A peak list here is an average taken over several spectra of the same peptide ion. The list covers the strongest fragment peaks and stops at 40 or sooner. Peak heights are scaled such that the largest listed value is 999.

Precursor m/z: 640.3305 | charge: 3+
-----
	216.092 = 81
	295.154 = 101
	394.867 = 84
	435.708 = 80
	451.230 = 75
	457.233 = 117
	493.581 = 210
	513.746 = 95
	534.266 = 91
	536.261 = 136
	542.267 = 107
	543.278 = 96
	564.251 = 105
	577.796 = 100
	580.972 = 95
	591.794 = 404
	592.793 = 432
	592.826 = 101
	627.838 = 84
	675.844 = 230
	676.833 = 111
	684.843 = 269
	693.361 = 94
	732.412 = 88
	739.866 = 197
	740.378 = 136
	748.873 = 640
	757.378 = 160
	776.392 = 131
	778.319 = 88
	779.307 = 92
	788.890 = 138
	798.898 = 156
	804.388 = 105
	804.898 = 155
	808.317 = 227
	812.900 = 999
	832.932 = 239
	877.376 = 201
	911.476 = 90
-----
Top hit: RVEYGHQGVGVVSQQLY
How sure: 90%
Modifications: none
Explained intensity: 51%
Bonds covered: 7 of 16
Order taken from the database: R1-Q7, G8-V9, V12-S13, L16-Y17
Fragment matches: b15 2+ (812.900) | b14 2+ (748.873) | b11 2+ (591.794) | b13 2+ (684.843) | b13-H2O 2+ (675.844) | b14-H2O 2+ (739.866) | b15-NH3 2+ 13C (804.898) | b14-H2O 2+ 13C (740.378) | int. SQQL (457.233) | b10 2+ (542.267) | b15-NH3 2+ (804.388) | b9 2+ (513.746) | int. SQ (216.092) | b7 2+ (435.708)

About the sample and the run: Species of origin: Zea mays. Fragmented using CID.